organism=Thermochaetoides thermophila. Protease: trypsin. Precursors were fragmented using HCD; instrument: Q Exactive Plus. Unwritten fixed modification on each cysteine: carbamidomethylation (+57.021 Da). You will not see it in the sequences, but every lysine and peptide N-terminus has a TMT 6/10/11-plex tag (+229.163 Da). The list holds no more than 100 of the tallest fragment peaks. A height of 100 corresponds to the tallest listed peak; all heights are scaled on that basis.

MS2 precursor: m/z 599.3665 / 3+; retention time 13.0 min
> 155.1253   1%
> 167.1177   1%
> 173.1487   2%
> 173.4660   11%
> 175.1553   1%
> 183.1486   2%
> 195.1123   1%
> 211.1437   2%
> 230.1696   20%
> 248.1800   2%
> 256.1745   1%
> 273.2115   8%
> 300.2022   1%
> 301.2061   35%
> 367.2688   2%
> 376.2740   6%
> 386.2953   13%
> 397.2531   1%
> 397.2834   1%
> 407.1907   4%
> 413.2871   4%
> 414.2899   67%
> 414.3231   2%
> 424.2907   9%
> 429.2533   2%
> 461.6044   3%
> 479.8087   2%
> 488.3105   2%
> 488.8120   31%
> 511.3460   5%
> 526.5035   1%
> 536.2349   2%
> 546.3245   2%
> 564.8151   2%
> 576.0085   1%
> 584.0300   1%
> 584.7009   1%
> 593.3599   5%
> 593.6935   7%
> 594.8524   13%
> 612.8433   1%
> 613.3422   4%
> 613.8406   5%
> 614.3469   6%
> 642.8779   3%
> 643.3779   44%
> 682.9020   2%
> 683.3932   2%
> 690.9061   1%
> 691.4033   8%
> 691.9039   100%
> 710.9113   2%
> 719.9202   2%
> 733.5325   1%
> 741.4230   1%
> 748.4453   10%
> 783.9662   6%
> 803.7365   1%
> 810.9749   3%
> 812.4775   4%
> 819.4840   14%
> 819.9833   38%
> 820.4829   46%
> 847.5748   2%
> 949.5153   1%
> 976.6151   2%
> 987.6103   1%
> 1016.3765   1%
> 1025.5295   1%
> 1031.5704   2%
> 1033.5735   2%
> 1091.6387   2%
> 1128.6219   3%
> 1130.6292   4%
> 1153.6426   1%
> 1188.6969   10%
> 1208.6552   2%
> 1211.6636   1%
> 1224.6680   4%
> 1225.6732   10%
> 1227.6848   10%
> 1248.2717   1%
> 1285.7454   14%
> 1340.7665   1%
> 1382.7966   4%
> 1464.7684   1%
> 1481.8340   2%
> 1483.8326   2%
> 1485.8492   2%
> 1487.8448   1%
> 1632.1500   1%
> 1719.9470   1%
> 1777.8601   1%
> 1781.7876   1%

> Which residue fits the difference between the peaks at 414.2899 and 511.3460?
Gap of 97.0561 observed, consistent with residue mass 97.0528 for proline (P).

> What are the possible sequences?
ALPPPDENKK, confident, 99%

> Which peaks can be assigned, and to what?
376.2740 is y(1), 733.5325 is y(2), 367.2688 is y(2)^2+, 847.5748 is y(3), 424.2907 is y(3)^2+, 976.6151 is y(4), 488.8120 is y(4)^2+, 1091.6387 is y(5), 546.3245 is y(5)^2+, 1188.6969 is y(6), 594.8524 is y(6)^2+, 1285.7454 is y(7), 643.3779 is y(7)^2+, 429.2533 is y(7)^3+, 1382.7966 is y(8), 691.9039 is y(8)^2+, 461.6044 is y(8)^3+, 748.4453 is y(9)^2+, 301.2061 is b(1), 414.2899 is b(2), 511.3460 is b(3), 949.5153 is b(7), 710.9113 is b(9)^2+, 479.8087 is y(4)-H2O^2+, 682.9020 is y(8)-H2O^2+, 683.3932 is y(8)-NH3^2+, 273.2115 is a(1), 386.2953 is a(2), 593.3599 is precursor-H2O^3+, 593.6935 is precursor-NH3^3+, 167.1177 is int(PP-CO), 183.1486 is int(LP-CO), 195.1123 is int(PP), 211.1437 is int(LP), 407.1907 is int(PPPD), 536.2349 is int(PPPDE), 230.1696 is whole tag